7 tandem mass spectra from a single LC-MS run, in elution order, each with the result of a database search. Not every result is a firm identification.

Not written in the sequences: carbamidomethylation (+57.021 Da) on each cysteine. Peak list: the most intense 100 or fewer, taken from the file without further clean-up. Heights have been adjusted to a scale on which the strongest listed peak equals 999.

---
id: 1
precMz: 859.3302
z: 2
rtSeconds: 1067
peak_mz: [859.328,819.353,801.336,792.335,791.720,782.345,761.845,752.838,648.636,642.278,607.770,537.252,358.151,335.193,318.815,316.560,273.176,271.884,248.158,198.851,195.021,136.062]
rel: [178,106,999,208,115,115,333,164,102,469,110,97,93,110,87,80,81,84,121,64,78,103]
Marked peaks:
248.158,y2
335.193,y3
537.252,y5
782.345,y8
607.770,y12-H3PO4^2+
859.328,precursor^2+
Proposed sequence: GSSSSS(+79.97)PEHSASSDSTK, probability 50% / GSSSSSPEHS(+79.97)ASSDSTK, probability 10% / GSSSSSPEHSAS(+79.97)SDSTK, probability 10% / GSSSS(+79.97)SPEHSASSDSTK, probability 5% / something else, probability 25%

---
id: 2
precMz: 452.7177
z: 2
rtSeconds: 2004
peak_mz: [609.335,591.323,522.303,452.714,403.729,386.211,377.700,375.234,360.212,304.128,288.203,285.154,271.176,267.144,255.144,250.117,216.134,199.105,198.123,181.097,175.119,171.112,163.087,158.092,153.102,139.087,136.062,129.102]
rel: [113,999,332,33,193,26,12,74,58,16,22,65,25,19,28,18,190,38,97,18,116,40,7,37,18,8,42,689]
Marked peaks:
175.119,y1
288.203,y2
375.234,y3
522.303,y4
216.134,b2
158.092,y1-NH3
271.176,y2-NH3
591.323,y5-H3PO4
360.212,y6-H3PO4^2+
198.123,b2-H2O
199.105,b2-NH3
285.154,b3-H3PO4
403.729,precursor-H3PO4^2+
452.714,precursor^2+
Proposed sequence: SKS(+79.97)FSLR, probability 95%
Theoretical neutral mass: 903.4215 Da; Share of listed intensity explained: 68%; Bond coverage: 5 of 6; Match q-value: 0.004; Protein match: LIM domain-containing protein 2 (LIMD2, Q9BT23); Species: Homo sapiens

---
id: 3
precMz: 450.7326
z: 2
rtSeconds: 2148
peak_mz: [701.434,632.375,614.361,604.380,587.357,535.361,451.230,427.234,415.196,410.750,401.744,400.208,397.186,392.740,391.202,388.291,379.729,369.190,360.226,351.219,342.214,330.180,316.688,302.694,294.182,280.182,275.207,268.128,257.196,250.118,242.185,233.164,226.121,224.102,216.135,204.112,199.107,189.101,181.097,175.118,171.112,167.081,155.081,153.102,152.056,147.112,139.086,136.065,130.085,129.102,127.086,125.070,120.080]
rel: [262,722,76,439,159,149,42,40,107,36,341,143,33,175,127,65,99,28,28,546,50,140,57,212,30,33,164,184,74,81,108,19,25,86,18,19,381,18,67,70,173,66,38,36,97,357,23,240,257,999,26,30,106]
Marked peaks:
147.112,y1
275.207,y2
388.291,y3
535.361,y4
400.208,y6^2+
199.107,b2
129.102,y1-H2O
130.085,y1-NH3
257.196,y2-H2O
604.380,y5-H3PO4
302.694,y5-H3PO4^2+
701.434,y6-H3PO4
351.219,y6-H3PO4^2+
391.202,y6-H2O^2+
181.097,b2-H2O
268.128,b3-H3PO4
415.196,b4-H3PO4
171.112,a2
401.744,precursor-H3PO4^2+
242.185,internal LK
120.080,imm F
Proposed sequence: TPS(+79.97)FLKK, probability 98%
Theoretical neutral mass: 899.4518 Da; Share of listed intensity explained: 67%; Bond coverage: 6 of 6; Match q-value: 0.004

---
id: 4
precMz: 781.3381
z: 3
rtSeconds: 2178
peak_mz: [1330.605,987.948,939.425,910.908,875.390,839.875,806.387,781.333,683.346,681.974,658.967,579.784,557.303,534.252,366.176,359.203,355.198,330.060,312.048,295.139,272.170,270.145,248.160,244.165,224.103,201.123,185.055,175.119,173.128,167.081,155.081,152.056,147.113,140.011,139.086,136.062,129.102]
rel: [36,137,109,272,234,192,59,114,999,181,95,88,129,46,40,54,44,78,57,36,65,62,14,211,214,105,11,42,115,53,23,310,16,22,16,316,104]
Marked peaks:
147.113,y1
244.165,y2
579.784,y11^2+
1330.605,y13
839.875,y17^2+
875.390,y18^2+
910.908,y19^2+
939.425,y20^2+
987.948,y21^2+
658.967,y21^3+
201.123,b2
129.102,y1-H2O
355.198,y3-H2O
270.145,b3-H3PO4
173.128,a2
781.333,precursor^3+
Proposed sequence: SLS(+79.97)PGAASSSSGDGDGKEGLEEPK, probability 90%
Theoretical neutral mass: 2340.9959 Da; Share of listed intensity explained: 41%; Bond coverage: 10 of 23; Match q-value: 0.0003; Protein match: Zinc finger protein AEBP2 (AEBP2, Q6ZN18); Species: Homo sapiens

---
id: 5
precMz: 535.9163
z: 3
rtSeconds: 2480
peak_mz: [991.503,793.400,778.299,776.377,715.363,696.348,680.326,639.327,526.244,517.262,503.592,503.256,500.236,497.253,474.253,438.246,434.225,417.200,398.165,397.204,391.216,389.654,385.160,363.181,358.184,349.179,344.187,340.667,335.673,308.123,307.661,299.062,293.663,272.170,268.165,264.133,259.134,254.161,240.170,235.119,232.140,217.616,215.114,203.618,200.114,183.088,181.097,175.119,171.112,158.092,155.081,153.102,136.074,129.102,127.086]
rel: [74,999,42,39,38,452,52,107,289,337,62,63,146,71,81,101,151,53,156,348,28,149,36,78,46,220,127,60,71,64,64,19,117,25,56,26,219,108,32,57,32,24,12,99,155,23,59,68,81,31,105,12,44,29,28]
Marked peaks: -
Proposed sequence: none found

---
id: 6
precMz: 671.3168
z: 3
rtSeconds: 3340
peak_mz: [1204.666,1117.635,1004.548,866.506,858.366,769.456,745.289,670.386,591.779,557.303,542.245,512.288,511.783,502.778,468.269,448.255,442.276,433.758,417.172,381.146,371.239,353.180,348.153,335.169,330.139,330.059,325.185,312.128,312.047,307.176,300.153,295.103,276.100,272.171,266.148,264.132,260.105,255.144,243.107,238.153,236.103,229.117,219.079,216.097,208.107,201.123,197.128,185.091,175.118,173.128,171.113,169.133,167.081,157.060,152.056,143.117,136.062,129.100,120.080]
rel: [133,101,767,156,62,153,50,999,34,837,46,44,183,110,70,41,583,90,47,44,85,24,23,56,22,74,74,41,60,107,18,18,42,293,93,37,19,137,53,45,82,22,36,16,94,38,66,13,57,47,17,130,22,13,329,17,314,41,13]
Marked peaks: -
Proposed sequence: unidentified

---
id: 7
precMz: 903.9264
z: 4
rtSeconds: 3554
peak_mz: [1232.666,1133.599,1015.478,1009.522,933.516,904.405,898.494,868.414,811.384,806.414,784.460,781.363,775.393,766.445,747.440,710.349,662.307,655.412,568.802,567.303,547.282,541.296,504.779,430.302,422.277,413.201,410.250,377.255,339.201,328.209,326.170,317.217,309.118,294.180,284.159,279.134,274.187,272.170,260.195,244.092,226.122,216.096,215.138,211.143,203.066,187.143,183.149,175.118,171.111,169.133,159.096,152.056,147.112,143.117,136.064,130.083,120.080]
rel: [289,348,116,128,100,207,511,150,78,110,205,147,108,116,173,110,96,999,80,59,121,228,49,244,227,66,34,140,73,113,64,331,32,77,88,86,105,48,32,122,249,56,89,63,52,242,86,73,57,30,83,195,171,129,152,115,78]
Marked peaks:
147.112,y1
260.195,y2
317.217,y3
430.302,y4
655.412,y6
328.209,y6^2+
784.460,y7
898.494,y8
422.277,b4
747.440,b7
933.516,b8
1133.599,b10
567.303,b10^2+
1232.666,b11
766.445,y7-H2O
1009.522,y9-NH3
504.779,y9-H2O^2+
568.802,y10-H2O^2+
143.117,internal LG-CO
171.111,internal LG
183.149,internal PL-CO
203.066,internal SD
211.143,internal PL
216.096,internal TN
244.092,internal DQ
294.180,internal PPV
326.170,internal PLD
339.201,internal PQL
Proposed sequence: KPPVPLDWAEVQS(+79.97)QGEETNASDQQNEPQLGLK, probability 35% / KPPVPLDWAEVQSQGEETNAS(+79.97)DQQNEPQLGLK, probability 35% / KPPVPLDWAEVQSQGEET(+79.97)NASDQQNEPQLGLK, probability 15%
Protein match: SUMO-activating enzyme subunit 2 (UBA2, Q9UBT2); Species: Homo sapiens

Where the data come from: The sample was taken from Homo sapiens. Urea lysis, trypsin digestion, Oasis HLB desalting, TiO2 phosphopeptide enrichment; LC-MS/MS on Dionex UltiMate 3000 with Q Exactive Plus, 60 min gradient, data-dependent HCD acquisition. Conditions of this sample: material: cancer cell line. Digestion enzyme: trypsin. The peptides were measured on Q Exactive Plus.